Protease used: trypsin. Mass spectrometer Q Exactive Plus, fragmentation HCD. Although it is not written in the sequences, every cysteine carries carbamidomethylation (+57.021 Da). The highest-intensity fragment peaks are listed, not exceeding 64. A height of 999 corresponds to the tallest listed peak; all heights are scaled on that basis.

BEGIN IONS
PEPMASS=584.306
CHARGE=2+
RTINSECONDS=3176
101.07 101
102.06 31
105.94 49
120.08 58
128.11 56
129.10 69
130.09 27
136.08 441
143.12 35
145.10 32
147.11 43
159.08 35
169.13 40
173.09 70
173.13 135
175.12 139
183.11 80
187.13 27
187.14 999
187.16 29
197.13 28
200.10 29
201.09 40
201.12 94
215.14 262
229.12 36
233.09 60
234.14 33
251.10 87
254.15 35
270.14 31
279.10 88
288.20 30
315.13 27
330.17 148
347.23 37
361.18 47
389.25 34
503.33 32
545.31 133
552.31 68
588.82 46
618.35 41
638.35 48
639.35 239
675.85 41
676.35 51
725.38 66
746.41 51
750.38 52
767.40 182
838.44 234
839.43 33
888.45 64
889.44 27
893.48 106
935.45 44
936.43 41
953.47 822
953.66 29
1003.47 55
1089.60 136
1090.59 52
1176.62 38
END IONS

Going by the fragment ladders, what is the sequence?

The 2+ precursor ion, m/z 584.306, has neutral mass 1166.597 Da.

With water plus a proton (19.018) as the starting point, the y ladder from the C-terminus reads:
y1 175.12: +156.10 = R
y2 288.20: +113.08 = L/I
y3 389.25: +101.05 = T
y4 552.31: +163.06 = Y
y5 639.35: +87.04 = S
y6 767.40: +128.05 = Q
y7 838.44: +71.04 = A
y8 953.47: +115.03 = D
What is left from the last y ion to MH+: 214.13 = possibly L/I + T

From the N-terminus, the b series, with one proton (1.007) as its origin:
b2 215.14: +214.13 = possibly L/I + T
b3 330.17: +115.03 = D

From these steps alone: (214.13 Da)DAQSYTLR. Each L may be isoleucine.

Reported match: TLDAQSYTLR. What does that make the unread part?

214.13: TL, 214.132 by calculation
Calculated mass 1166.593 Da; observed 1166.597 Da.

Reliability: very strong
Ions assigned: 101.07: Imm-Q; 136.08: Imm-Y; 175.12: y1; 187.14: a2; 197.13: b2-H2O; 200.10: internal AQ; 201.12: internal LD-CO; 215.14: b2; 229.12: internal LD; 233.09: internal SY-H2O; 251.10: internal SY; 288.20: y2; 315.13: internal DAQ; 330.17: b3; 389.25: y3; 552.31: y4; 639.35: y5; 750.38: y6-NH3; 767.40: y6; 838.44: y7; 935.45: y8-H2O; 936.43: y8-NH3; 953.47: y8